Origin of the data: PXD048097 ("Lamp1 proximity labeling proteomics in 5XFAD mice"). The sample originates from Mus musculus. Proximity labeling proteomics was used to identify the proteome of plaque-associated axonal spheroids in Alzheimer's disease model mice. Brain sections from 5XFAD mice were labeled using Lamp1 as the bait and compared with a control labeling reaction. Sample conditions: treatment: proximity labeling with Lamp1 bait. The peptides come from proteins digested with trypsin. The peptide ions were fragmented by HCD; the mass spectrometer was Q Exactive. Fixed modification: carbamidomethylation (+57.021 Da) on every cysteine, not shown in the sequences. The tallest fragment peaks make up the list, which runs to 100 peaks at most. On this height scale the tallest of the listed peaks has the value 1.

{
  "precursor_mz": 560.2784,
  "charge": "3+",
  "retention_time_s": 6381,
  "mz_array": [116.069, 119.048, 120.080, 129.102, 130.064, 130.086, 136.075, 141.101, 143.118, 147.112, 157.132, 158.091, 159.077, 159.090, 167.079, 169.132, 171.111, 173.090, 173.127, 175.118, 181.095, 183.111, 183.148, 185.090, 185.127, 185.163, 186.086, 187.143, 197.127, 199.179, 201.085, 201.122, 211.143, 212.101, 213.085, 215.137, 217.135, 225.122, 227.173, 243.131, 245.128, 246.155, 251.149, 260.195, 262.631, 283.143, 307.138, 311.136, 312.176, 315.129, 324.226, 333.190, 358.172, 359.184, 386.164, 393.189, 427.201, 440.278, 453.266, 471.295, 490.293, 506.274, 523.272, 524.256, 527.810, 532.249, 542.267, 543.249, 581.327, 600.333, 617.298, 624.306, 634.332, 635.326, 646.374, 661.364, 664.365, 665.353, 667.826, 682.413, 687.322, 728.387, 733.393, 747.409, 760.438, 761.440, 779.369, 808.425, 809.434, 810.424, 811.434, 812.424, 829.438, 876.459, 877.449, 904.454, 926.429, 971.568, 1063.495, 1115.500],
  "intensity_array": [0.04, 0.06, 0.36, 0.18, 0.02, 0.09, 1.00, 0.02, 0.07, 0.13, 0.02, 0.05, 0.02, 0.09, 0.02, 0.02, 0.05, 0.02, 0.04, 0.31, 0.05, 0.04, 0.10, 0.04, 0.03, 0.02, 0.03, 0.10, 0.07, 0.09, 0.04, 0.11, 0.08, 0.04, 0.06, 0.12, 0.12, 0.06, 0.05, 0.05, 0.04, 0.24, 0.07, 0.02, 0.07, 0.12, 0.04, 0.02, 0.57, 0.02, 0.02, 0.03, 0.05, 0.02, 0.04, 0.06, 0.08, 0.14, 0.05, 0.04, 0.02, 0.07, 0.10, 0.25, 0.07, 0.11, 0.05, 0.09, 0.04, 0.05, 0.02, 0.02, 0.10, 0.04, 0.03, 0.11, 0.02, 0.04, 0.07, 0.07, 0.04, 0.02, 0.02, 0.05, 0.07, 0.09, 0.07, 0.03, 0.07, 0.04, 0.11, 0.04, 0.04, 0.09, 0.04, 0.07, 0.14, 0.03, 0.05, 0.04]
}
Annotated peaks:
158.09: y1-NH3
175.12: y1
246.16: y2
358.17: y3-NH3
617.30: y6-NH3
624.31: y12++
667.83: y13++
733.39: y7
877.45: y9
Plausible peptides:
1. GSLSSLEQGSVTGTEAR: possible
2. ETISALHFCETLTR at M+1: unlikely
The fragments do not clearly separate these candidates.